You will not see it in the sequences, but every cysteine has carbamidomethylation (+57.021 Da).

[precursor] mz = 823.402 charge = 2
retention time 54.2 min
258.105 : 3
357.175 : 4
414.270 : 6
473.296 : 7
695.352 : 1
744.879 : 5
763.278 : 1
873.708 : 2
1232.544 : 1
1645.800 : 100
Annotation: 414.27: y4; 258.11: b2; 357.18: b3; 1232.54: b10; 1645.80: precursor
Proposed peptide: QEVPDEEYEIPIGK (60%)

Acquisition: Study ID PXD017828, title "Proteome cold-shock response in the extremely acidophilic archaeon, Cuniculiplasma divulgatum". The sample comes from Cuniculiplasma divulgatum. The study asks how the acidophilic archaeon Cuniculiplasma divulgatum responds to a short cold shock. Triplicate exponential cultures grown at 37 °C were split; one half was placed at 0 °C for 3 h while the other half stayed at 37 °C, and intracellular proteomes were compared by label-free quantification. Recorded for this sample: strain: S5 (JCM 30642T); material: cells; medium: modified DSMZ medium 88. The peptides result from digestion with trypsin.